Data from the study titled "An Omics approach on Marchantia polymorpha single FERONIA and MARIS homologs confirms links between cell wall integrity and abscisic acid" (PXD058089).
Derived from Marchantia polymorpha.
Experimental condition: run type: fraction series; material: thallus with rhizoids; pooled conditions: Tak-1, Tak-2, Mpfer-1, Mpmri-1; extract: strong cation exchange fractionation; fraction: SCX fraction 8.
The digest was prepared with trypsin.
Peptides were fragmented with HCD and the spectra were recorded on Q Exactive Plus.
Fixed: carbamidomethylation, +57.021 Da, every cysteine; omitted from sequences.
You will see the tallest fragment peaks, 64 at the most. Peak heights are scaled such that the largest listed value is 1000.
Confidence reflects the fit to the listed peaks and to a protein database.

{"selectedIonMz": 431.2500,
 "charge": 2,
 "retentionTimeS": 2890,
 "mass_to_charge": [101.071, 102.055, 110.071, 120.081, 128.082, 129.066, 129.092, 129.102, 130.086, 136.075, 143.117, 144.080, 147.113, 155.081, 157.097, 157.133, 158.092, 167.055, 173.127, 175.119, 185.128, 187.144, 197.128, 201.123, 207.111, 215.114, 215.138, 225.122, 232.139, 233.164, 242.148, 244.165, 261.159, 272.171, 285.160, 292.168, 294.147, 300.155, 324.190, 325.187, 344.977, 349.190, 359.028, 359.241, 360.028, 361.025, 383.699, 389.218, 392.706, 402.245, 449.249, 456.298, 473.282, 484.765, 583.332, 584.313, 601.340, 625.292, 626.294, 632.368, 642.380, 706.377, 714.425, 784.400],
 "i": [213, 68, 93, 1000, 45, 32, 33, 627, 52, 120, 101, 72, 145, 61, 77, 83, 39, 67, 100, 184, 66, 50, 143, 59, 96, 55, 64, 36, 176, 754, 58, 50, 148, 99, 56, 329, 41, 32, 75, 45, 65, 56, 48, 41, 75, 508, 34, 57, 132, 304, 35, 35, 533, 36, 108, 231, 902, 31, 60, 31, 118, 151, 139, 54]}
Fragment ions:
| m/z | ion |
|---|---|
| 175.12 | y1+ +R |
| 232.14 | y2+ +G |
| 402.25 | y4+ +GL |
| 473.28 | y5+ +A |
| 601.34 | y6+ +Q |
| 714.43 | y7+ +L |
| 261.16 | b2+ +FL |
| 389.22 | b3+ +Q |
| 158.09 | y1-NH3+ |
| 215.11 | y2-NH3+ |
| 584.31 | y6-NH3+ |
| 233.16 | a2+ |
| 129.07 | internal AG |
| 242.15 | internal LQ |
| 101.07 | imm. Q |
| 120.08 | imm. F |
First choice: FLQAGLGR
ID confidence: 99%
Mods: none
Molecular formula: C39H64N12O10
Monoisotopic mass: 860.4868 Da
Intensity explained: 51%
Bond coverage: 6 of 7
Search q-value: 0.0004
Precursor neutral mass: 860.485 Da
Order taken from the database: G5-L6